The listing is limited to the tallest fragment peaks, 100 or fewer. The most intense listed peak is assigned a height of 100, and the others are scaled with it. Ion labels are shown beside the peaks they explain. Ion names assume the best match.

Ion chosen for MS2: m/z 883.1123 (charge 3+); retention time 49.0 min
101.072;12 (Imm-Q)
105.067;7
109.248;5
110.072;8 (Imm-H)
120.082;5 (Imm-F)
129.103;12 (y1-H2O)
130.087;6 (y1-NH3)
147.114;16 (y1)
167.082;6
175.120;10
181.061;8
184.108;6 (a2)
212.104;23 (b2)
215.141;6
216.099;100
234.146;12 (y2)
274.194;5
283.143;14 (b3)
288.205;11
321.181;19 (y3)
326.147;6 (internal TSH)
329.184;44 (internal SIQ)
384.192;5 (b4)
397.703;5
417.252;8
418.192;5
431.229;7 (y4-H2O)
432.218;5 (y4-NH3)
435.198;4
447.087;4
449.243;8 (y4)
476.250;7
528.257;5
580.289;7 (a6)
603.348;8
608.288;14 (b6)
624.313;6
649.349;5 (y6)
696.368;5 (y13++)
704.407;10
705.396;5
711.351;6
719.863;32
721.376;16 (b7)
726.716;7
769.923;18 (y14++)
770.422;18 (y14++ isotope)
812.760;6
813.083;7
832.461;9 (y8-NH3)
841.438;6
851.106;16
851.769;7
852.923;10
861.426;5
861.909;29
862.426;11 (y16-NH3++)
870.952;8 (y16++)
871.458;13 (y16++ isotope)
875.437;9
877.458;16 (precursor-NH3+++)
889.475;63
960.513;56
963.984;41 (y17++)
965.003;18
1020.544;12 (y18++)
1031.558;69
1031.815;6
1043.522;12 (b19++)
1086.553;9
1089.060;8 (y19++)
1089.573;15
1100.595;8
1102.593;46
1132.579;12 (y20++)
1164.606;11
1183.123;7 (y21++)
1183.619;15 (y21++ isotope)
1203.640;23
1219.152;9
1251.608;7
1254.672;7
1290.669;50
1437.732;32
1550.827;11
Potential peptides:
  PNATSHIWSDFTTRPSSLSIQSSK | 0.99
Calculated mass: 2646.3038 Da
Precursor error: +4.3 ppm
Matched intensity: 36%
Bond coverage: 15 of 23
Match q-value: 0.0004
Protein: Large ribosomal subunit protein mL38 (MRPL35, Q06678)
Species: Saccharomyces cerevisiae
Stretches of unproven order: P1-N2, S9-D10, T12-L18

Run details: Taxonomy: Saccharomyces cerevisiae. Sample details: material: mitochondria; genotype: wild type; method: Orbitrap Exploris 480, DDA positive mode. The protease used was trypsin. Fragmentation was carried out by HCD.